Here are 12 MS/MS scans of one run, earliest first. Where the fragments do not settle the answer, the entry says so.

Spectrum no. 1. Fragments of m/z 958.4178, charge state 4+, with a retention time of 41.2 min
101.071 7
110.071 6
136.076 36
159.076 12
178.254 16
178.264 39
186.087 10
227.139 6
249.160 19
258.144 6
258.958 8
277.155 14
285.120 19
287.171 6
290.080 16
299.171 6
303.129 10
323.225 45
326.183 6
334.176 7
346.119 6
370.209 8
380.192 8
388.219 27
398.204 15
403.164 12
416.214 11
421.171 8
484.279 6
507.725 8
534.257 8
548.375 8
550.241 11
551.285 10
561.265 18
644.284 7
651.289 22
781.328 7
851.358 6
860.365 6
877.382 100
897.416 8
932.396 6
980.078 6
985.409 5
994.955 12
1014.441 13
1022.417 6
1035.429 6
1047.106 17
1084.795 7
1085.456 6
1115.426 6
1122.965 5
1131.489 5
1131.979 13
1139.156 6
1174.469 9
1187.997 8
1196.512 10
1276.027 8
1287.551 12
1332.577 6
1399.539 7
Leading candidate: [TMTpro]-TGSGLYLGQC[Carbamidomethyl]ELC[Carbamidomethyl]EC[Carbamidomethyl]NGHSDLC[Carbamidomethyl]HPETGAC[Carbamidomethyl]SR selected as M+1
Confidence in the match: weak
Next best: [TMTpro]-TGSGLYLGQC[Carbamidomethyl]ELC[Carbamidomethyl]EC[Carbamidomethyl]N[Deamidated]GHSDLC[Carbamidomethyl]HPETGAC[Carbamidomethyl]SR [very weak]
Precursor neutral mass: 3829.642 Da (M+1 peak)
Interpreted peaks under the best match:
  877.382 y_8
  136.076 imm Y
  651.289 y_6
  1014.441 y_9
  403.164 int(C[Carbamidomethyl]EL)
  1287.551 y_11
  550.241 y_5
  1174.469 y_10
  507.725 y_9(2+)
  101.071 imm Q
  334.176 int(GLY)
  644.284 y_11(2+)
  860.365 y_8-17
  299.171 int(LGQ)
  346.119 int(GQC[Carbamidomethyl])
  258.144 int(SGL)
  110.071 imm H

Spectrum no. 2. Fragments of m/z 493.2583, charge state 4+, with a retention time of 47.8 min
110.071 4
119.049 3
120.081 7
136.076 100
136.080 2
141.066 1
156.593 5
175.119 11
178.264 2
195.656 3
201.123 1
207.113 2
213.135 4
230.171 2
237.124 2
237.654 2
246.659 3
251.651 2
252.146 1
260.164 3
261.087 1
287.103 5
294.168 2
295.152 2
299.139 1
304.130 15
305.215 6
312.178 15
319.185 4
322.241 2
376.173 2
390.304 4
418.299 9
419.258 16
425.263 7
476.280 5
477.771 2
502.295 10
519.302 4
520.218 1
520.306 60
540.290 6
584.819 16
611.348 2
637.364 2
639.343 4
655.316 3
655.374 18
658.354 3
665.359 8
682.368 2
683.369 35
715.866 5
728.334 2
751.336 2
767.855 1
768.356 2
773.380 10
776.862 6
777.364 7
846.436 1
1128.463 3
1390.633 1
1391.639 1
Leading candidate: [TMTpro]-IPD[Dehydrated]GERVDFDDIHR
Confidence in the match: weak
Next best: [TMTpro]-IPDGE[Dehydrated]RVDFDDIHR [very weak]; [TMTpro]-IPDGERVD[Dehydrated]FDDIHR [very weak]
Precursor neutral mass: 1969.004 Da
Interpreted peaks under the best match:
  584.819 b_8(2+)
  312.178 y_2
  175.119 y_1
  773.380 b_11(2+)
  418.299 b_1
  120.081 imm F
  777.364 y_13(2+) isotope
  425.263 y_3
  776.862 y_13(2+)
  305.215 tag ion
  540.290 y_4
  156.593 y_2(2+)
  715.866 b_10(2+)
  110.071 imm H
  390.304 a_1
  213.135 y_3(2+)
  658.354 b_9(2+)
  655.316 y_5
  477.771 b_6(2+)
  768.356 y_13-17(2+)
  728.334 y_12(2+)
  295.152 y_2-17
  294.168 y_2-18
  767.855 y_13-18(2+)

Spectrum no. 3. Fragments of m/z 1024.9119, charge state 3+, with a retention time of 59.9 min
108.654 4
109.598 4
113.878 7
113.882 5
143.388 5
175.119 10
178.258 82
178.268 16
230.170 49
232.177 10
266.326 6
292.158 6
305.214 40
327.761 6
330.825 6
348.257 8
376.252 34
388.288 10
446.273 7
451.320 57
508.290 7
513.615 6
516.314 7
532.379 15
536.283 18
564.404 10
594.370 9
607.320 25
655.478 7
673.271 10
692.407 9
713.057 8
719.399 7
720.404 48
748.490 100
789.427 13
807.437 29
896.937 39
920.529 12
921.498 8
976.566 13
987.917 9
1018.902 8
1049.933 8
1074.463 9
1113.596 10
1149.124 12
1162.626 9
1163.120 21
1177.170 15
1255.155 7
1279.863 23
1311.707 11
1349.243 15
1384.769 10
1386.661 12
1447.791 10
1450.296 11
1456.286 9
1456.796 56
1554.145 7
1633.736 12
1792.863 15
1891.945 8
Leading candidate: [TMTpro]-AC[Carbamidomethyl]ALSIAESC[Carbamidomethyl]RPGDK[TMTpro]VPSIK[TMTpro] selected as M+1
Confidence in the match: very strong
Mods: a TMTpro tag on the N-terminus, carbamidomethylation on C2, carbamidomethylation on C10, a TMTpro tag on K15 and a TMTpro tag on K20
Explained intensity: 51%
Cleavages seen: 11 of 19
Precursor neutral mass: 3071.714 Da (M+1 peak)
Interpreted peaks:
  748.490 y_4
  451.320 y_1
  720.404 b_4
  305.214 tag ion
  896.937 b_14(2+)
  376.252 b_1
  807.437 b_5
  607.320 b_3
  1279.863 y_6
  1163.120 b_16(2+) isotope
  536.283 b_2
  532.379 int(K[TMTpro]V)
  1792.863 b_14
  789.427 b_5-18
  976.566 y_12(2+)
  920.529 b_6
  564.404 y_2
  1162.626 b_16(2+)
  692.407 a_4
  348.257 a_1
  1018.902 parent-17(3+)
  508.290 a_2

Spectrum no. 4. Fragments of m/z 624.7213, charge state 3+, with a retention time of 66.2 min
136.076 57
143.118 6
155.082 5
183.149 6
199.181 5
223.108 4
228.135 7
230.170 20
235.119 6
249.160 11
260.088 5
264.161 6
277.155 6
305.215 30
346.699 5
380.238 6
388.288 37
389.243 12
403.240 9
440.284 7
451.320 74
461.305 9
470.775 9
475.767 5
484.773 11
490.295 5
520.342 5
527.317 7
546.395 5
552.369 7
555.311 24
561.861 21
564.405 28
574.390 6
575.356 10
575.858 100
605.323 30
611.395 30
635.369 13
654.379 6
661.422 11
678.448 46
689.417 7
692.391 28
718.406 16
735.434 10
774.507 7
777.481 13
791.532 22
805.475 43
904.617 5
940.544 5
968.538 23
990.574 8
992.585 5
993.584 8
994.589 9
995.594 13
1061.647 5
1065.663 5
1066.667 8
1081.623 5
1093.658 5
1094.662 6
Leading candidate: K[TMTpro]SDGIYIINLK[TMTpro]
Confidence in the match: strong
Next best: [TMTpro]-KSDGIYIINLK[TMTpro] [very weak]
Mods: a TMTpro tag on K1 and a TMTpro tag on K11
Error: +2.3 ppm
Explained intensity: 49%
Cleavages seen: 9 of 10
Precursor neutral mass: 1871.142 Da
Interpreted peaks under the best match:
  451.320 y_1
  136.076 imm Y
  678.448 y_3
  805.475 b_5
  305.215 tag ion
  692.391 b_4
  564.405 y_2
  968.538 b_6
  791.532 y_4
  777.481 a_5
  635.369 b_3
  661.422 y_3-17
  249.160 int(IY-28)
  484.773 b_6(2+)
  403.240 b_5(2+)
  228.135 int(IN)
  774.507 y_4-17
  277.155 int(IY)
  1081.623 b_7
  940.544 a_6
  546.395 y_2-18
  520.342 b_2
  475.767 b_6-18(2+)
  346.699 b_4(2+)
  260.088 int(SDG)
  904.617 y_5

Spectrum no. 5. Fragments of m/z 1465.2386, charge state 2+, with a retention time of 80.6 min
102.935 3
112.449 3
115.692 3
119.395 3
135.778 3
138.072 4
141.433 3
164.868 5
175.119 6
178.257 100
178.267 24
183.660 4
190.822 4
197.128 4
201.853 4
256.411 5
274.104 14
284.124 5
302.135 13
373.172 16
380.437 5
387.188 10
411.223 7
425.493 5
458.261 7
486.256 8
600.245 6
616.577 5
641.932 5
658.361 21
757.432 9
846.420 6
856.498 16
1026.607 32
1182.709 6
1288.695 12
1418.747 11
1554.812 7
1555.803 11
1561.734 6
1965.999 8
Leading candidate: VSDAISTQYPVVDHEFDAVVVGAGGAGLR
Confidence in the match: strong
Mods: none
Error: +0.3 ppm
Explained intensity: 45%
Cleavages seen: 10 of 28
Precursor neutral mass: 2928.463 Da
Interpreted peaks:
  1026.607 y_12
  658.361 y_8
  856.498 y_10
  373.172 b_4
  274.104 int(SDA)
  302.135 b_3
  1288.695 y_14
  1555.803 y_16 isotope
  387.188 int(SDAI)
  757.432 y_9
  486.256 b_5
  1554.812 y_16
  411.223 int(PVVD)
  458.261 a_5
  175.119 y_1
  284.124 b_3-18

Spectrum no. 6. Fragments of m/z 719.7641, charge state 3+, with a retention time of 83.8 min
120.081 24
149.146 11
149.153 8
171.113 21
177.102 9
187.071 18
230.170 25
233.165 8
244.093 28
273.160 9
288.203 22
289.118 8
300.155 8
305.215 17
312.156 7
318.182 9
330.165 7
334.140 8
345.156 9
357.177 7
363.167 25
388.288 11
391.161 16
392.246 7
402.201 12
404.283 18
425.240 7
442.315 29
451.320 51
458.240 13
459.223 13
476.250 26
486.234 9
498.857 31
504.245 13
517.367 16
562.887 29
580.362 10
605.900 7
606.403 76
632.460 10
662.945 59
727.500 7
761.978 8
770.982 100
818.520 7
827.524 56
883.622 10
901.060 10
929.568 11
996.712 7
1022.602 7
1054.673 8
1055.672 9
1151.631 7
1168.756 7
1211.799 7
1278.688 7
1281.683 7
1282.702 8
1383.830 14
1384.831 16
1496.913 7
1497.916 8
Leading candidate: IGEGFLTDLSQLK[TMTpro]K[TMTpro]
Confidence in the match: very strong
Mods: a TMTpro tag on K13 and a TMTpro tag on K14
Error: +0.1 ppm
Explained intensity: 66%
Cleavages seen: 12 of 13
Precursor neutral mass: 2156.270 Da
Interpreted peaks:
  770.982 y_8(2+)
  606.403 y_5(2+)
  662.945 y_6(2+)
  827.524 y_9(2+)
  451.320 y_1
  498.857 y_3(2+)
  562.887 y_4(2+)
  442.315 y_2(2+)
  244.093 int(GEG)
  476.250 a_5
  120.081 imm F
  171.113 b_2
  187.071 int(GE)
  305.215 tag ion
  391.161 int(GEGF)
  504.245 b_5
  929.568 y_11(2+)
  883.622 y_2
  901.060 y_10(2+)
  486.234 b_5-18
  318.182 int(GFL)
  334.140 int(EGF)
  761.978 y_8-18(2+)
  300.155 b_3
  1022.602 y_13(2+)
  818.520 y_9-18(2+)
  1211.799 y_5
  357.177 b_4
  312.156 int(LTD-18)
  330.165 int(LTD)
  996.712 y_3

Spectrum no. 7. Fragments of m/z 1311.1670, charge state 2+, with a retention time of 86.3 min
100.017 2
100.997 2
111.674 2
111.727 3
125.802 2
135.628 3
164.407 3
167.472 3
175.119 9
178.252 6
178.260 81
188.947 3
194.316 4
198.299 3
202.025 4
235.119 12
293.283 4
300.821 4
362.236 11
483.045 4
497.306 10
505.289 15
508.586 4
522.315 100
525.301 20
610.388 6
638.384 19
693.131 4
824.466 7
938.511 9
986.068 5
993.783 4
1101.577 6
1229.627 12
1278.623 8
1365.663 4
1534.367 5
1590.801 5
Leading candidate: [TMTpro]-GYIWNYGALPQTWEDPHLR selected as M+1
Confidence in the match: very strong
Mods: a TMTpro tag on the N-terminus
Explained intensity: 60%
Cleavages seen: 10 of 18
Precursor neutral mass: 2620.319 Da (M+1 peak)
Interpreted peaks:
  522.315 y_4
  525.301 b_2
  638.384 b_3
  505.289 y_4-17
  235.119 int(PH)
  1229.627 b_8
  362.236 b_1
  497.306 a_2
  938.511 b_5
  175.119 y_1
  1278.623 y_10
  824.466 b_4
  610.388 a_3
  1101.577 b_6

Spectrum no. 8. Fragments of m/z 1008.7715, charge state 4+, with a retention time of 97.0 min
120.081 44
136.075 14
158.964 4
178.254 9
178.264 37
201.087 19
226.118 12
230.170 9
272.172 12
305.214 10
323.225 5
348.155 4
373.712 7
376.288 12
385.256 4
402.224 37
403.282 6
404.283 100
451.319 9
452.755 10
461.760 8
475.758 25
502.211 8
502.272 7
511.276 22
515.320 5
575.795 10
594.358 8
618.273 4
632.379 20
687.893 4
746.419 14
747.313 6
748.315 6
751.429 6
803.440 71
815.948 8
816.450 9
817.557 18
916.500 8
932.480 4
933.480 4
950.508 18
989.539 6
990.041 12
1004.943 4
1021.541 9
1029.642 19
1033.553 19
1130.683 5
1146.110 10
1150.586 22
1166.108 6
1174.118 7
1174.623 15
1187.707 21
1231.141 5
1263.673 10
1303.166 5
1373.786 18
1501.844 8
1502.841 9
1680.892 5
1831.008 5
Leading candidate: [TMTpro]-VPMNGFAELYGSNGPQSFTVEQWGTPDK[TMTpro]LPR selected as M+1
Confidence in the match: strong
Next best: [TMTpro]-VPMNGFAELYGSN[Deamidated]GPQSFTVEQWGTPDK[TMTpro]LPR [very weak]
Mods: a TMTpro tag on the N-terminus and a TMTpro tag on K28
Explained intensity: 67%
Cleavages seen: 22 of 30
Precursor neutral mass: 4031.057 Da (M+1 peak)
Interpreted peaks under the best match:
  404.283 b_1
  803.440 b_5
  120.081 imm F
  1150.586 b_8
  1187.707 y_8
  632.379 b_3
  1029.642 y_6
  201.087 int(AE)
  1373.786 y_9
  950.508 b_6
  817.557 y_4
  1174.623 y_18(2+) isotope
  136.075 imm Y
  746.419 b_4
  272.172 y_2
  990.041 y_14(2+) isotope
  376.288 a_1
  226.118 int(PQ)
  1263.673 b_9
  305.214 tag ion
  1021.541 b_7
  1502.841 y_10 isotope
  816.450 y_11(2+) isotope
  815.948 y_11(2+)
  594.358 y_8(2+)
  1501.844 y_10
  1174.118 y_18(2+)
  989.539 y_14(2+)
  751.429 y_10(2+)
  1231.141 y_19(2+)
  1303.166 y_21(2+)
  515.320 y_6(2+)
  1130.683 y_7
  1831.008 y_13
  385.256 y_3
  933.480 b_6-17
  618.273 int(PMNGFA)
  348.155 int(FAE)

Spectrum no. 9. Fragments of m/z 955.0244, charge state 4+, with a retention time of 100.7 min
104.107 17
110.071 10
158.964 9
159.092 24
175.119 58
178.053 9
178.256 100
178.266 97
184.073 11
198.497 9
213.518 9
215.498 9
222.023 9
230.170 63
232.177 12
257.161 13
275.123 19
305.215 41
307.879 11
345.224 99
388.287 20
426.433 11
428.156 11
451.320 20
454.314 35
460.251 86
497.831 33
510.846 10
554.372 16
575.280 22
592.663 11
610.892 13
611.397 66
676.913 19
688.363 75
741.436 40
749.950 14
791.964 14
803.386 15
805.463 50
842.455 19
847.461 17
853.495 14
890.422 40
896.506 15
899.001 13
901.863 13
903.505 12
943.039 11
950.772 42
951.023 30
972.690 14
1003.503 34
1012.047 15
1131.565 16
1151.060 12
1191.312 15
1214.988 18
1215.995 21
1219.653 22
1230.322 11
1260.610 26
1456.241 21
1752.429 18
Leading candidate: [TMTpro]-K[TMTpro]GISLNMEQWSQLK[TMTpro]EQISDIDDAVR selected as M+1
Confidence in the match: moderate
Next best: [TMTpro]-K[TMTpro]GISLNMEQWSQ[Deamidated]LK[TMTpro]EQISDIDDAVR [very weak]
Precursor neutral mass: 3816.068 Da (M+1 peak)
Interpreted peaks under the best match:
  345.224 y_3
  460.251 y_4
  688.363 y_6
  611.397 b_6(2+)
  175.119 y_1
  805.463 b_9(2+)
  305.215 tag ion
  890.422 y_8
  741.436 b_8(2+)
  454.314 b_3(2+)
  1003.503 y_9
  497.831 b_4(2+)
  1260.610 y_11
  159.092 imm W
  575.280 y_5
  676.913 b_7(2+)
  554.372 b_5(2+)
  1131.565 y_10
  803.386 y_7
  257.161 y_2-17
  903.505 y_13(2+)

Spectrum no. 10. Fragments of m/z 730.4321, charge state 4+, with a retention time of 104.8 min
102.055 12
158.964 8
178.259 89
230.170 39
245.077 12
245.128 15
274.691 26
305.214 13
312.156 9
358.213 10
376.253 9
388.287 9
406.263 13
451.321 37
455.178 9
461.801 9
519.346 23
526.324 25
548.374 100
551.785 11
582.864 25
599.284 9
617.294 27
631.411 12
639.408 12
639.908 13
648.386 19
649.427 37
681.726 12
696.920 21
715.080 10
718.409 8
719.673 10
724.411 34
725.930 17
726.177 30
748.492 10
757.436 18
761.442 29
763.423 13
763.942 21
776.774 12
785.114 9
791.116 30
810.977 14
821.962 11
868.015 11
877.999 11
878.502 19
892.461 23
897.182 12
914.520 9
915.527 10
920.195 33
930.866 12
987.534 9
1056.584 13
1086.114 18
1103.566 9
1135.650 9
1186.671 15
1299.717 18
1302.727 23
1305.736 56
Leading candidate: [TMTpro]-AK[TMTpro]NEILDEVISLSQVTPK[TMTpro], carrying a sodium ion in place of a proton (+21.982 Da) at an undetermined site
Confidence in the match: strong
Precursor neutral mass: 2917.699 Da
Interpreted peaks:
  548.374 y_2
  649.427 y_3
  451.321 y_1
  726.177 parent-17(4+)
  274.691 y_2(2+)
  526.324 b_4(2+)
  582.864 b_5(2+)
  696.920 b_7(2+)
  763.942 y_11(2+)
  878.502 y_13(2+) isotope
  1086.114 b_14(2+)
  725.930 parent-18(4+)
  763.423 b_8-18(2+)
  639.908 b_6(2+) isotope
  305.214 tag ion
  639.408 b_6(2+)
  102.055 imm E
  631.411 y_3-18
  877.999 y_13(2+)
  821.962 b_9(2+)
  748.492 y_4
  1135.650 b_15(2+)
  461.801 b_3(2+)
  376.253 b_1

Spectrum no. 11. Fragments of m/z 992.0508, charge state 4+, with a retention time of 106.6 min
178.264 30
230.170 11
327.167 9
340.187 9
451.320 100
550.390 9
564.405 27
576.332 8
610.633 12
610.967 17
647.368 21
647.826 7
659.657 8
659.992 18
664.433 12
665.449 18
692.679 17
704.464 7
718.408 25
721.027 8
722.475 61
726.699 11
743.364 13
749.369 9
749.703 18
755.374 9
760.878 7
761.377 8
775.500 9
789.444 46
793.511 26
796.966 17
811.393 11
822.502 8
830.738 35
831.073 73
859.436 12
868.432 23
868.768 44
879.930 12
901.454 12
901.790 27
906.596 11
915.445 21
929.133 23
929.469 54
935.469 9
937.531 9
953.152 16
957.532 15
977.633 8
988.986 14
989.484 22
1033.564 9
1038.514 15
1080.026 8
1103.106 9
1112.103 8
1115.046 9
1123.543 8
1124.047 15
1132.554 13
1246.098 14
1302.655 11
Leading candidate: [TMTpro]-NFTGRNDANPETHAFVTSPEIVTALAIAGTLK[TMTpro] selected as M+1
Confidence in the match: strong
Mods: a TMTpro tag on the N-terminus and a TMTpro tag on K32
Explained intensity: 62%
Cleavages seen: 18 of 31
Precursor neutral mass: 3964.174 Da (M+1 peak)
Interpreted peaks:
  451.320 y_1
  831.073 b_20(3+) isotope
  722.475 y_4
  868.768 b_21(3+) isotope
  830.738 b_20(3+)
  901.790 b_22(3+) isotope
  564.405 y_2
  793.511 y_5
  868.432 b_21(3+)
  989.484 b_15(2+) isotope
  915.445 b_14(2+)
  659.992 b_15(3+) isotope
  665.449 y_3
  610.967 b_14(3+) isotope
  692.679 b_16(3+)
  1038.514 b_16(2+)
  1124.047 b_18-17(2+)
  988.986 b_15(2+)
  1132.554 b_18(2+)
  610.633 b_14(3+)
  879.930 b_13(2+)
  901.454 b_22(3+)
  811.393 b_12(2+)
  906.596 y_6
  340.187 int(PEI)
  775.500 y_5-18
  755.374 b_18(3+)
  761.377 b_11(2+) isotope
  659.657 b_15(3+)
  1080.026 b_17-18(2+)
  1123.543 b_18-18(2+)
  977.633 y_7
  647.826 b_9(2+)
  704.464 y_4-18
  760.878 b_11(2+)

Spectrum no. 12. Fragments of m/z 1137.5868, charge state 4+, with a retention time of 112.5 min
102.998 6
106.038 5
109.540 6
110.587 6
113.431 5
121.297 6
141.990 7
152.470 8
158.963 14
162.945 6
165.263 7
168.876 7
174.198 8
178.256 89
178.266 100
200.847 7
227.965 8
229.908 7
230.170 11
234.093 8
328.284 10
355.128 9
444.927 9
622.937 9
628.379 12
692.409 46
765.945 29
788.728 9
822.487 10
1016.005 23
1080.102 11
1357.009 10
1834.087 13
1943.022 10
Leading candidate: [TMTpro]-K[TMTpro]IEFEQFLPMMQAISN[Deamidated]NK[TMTpro]DQGGYEDFVEGLR
Confidence in the match: weak
Next best: [TMTpro]-K[TMTpro]IEFEQFLPMMQAISNNK[TMTpro]DQGGYEDFVEGLR selected as M+1 [very weak]
Precursor neutral mass: 4546.318 Da
Interpreted peaks under the best match:
  692.409 b_6(2+)
  765.945 b_7(2+)
  1016.005 y_15(2+)
  628.379 b_5(2+)
  822.487 b_8(2+)

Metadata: The sample was sourced from Mus musculus. For digestion, trypsin was used. MS2 spectra: HCD, acquired on Orbitrap Fusion Lumos.